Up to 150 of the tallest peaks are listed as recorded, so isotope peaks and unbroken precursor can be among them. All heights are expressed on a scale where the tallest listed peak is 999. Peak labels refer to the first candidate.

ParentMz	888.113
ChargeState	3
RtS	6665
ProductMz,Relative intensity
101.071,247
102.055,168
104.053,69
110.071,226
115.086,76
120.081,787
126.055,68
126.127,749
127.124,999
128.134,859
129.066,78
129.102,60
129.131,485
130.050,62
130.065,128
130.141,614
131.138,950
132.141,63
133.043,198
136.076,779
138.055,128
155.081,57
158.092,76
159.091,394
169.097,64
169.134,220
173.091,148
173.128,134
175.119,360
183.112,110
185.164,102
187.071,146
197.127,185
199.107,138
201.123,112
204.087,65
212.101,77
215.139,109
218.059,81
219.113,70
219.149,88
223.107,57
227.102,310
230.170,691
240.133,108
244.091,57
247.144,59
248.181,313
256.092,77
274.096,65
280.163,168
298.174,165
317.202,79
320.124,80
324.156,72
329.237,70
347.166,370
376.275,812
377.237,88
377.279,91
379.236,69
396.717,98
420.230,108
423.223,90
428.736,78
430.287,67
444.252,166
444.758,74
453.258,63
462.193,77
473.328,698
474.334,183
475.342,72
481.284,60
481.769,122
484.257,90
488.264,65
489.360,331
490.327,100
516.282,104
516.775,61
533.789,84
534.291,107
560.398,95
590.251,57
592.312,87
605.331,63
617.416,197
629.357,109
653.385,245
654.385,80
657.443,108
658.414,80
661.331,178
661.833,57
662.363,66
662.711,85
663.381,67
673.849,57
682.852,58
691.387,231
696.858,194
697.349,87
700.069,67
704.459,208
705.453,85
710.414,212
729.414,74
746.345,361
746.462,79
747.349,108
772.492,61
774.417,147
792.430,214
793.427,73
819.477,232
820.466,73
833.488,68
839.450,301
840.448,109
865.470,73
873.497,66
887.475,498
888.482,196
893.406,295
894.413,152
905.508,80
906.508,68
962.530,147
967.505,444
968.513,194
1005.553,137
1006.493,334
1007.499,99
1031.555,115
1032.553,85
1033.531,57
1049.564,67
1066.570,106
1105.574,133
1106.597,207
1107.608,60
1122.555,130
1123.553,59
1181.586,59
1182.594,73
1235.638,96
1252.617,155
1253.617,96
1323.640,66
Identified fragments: 175.12 y1+ +R | 347.17 y3+ +GD | 462.19 y4+ +D | 590.25 y5+ +Q | 746.35 y7+ +GV | 893.41 y8+ +F | 1006.49 y9+ +I | 1105.57 y10+ +V | 1252.62 y11+ +F | 377.24 b1+ +[TMT6plex]-F | 490.33 b2+ +L | 653.39 b3+ +Y | 710.41 b4+ +G | 839.45 b5+ +E | 967.51 b6+ +Q | 1066.57 b7+ +V | 1181.59 b8+ +D | 158.09 y1-NH3+ | 1049.56 b7-NH3+ | 101.07 immonium Q | 102.06 immonium E | 120.08 immonium F | 136.08 immonium Y | 230.17 tag ion | 126.13 reporter | 127.12 reporter | 128.13 reporter | 129.13 reporter | 130.14 reporter | 131.14 reporter | 132.14 reporter isotope | 654.39 b3+ isotope | 747.35 y7+ isotope | 840.45 b5+ isotope | 894.41 y8+ isotope | 968.51 b6+ isotope | 1007.50 y9+ isotope | 1182.59 b8+ isotope | 1253.62 y11+ isotope
Best hit: [TMT6plex]-FLYGEQVDGTAFVIFGVQDGDR, very high, 99%
Mods: a TMT 6/10/11-plex tag on the N-terminus
Formula: C119[13C]4H181N28[15N]O37
Share of listed intensity explained: 46%
Bonds covered: 17 of 21
Residues whose order the peaks leave open: G9-A11, G16-V17, G20-D21

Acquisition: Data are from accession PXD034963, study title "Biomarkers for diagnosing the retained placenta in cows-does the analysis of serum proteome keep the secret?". Organism: Bos taurus. The study asked whether the serum proteome of dairy cows reveals biomarkers of retained placenta. Serum collected 12-24 h after calving from 9 cows with retained placenta and 6 with physiologic puerperium was compared by TMT-labelled LC-MS/MS, with each run holding five samples plus a pooled internal standard. The sample: material: serum; time: 12-24 h after calving; mixed groups: retained placenta and physiologic puerperium samples plus pooled internal standard. Enzymatic digestion was performed using trypsin. Instrument used: Q Exactive.